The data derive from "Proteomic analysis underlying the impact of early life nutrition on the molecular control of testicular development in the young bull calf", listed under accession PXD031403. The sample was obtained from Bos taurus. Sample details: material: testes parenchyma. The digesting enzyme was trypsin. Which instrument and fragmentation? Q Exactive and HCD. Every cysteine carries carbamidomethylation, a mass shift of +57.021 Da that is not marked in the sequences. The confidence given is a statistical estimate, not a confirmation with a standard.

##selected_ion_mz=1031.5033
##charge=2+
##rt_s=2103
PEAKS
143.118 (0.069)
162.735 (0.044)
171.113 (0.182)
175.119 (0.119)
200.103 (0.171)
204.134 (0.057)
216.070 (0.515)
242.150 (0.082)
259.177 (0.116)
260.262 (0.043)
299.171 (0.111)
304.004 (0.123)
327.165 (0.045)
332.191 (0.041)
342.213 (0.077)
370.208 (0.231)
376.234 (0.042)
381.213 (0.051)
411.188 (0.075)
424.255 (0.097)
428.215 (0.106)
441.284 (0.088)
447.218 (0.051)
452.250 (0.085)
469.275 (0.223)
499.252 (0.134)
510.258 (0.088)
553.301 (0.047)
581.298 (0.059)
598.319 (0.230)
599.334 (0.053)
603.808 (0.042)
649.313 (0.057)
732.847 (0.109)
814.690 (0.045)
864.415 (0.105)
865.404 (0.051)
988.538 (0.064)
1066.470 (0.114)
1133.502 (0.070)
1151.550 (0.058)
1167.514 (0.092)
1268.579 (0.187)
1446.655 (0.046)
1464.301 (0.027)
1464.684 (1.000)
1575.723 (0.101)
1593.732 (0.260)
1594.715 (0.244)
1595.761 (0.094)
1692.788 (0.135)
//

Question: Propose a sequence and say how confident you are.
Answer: {"AVAQVEPVTTSDSQTTDGAGK": 0.99}

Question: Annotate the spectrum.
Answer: a2 = 143.118 | b2 = 171.113 | int(AQ) = 200.103 | y2 = 204.134 | b3 = 242.150 | int(VAQ) = 299.171 | y4 = 332.191 | a4 = 342.213 | b4 = 370.208 | int(AQVE) = 428.215 | a5 = 441.284 | y5 = 447.218 | b5-NH3 = 452.250 | b5 = 469.275 | b6-NH3 = 581.298 | b6 = 598.319 | y7 = 649.313 | y15 2+ = 732.847 | y9 = 864.415 | y11 = 1066.470 | y12 = 1167.514 | y13 = 1268.579 | y15-H2O = 1446.655 | y15 = 1464.684 | y16-H2O = 1575.723 | y16 = 1593.732 | y17 = 1692.788

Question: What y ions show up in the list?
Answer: y2, y4, y5, y7, y9, y11, y12, y13, y15, y16 and y17.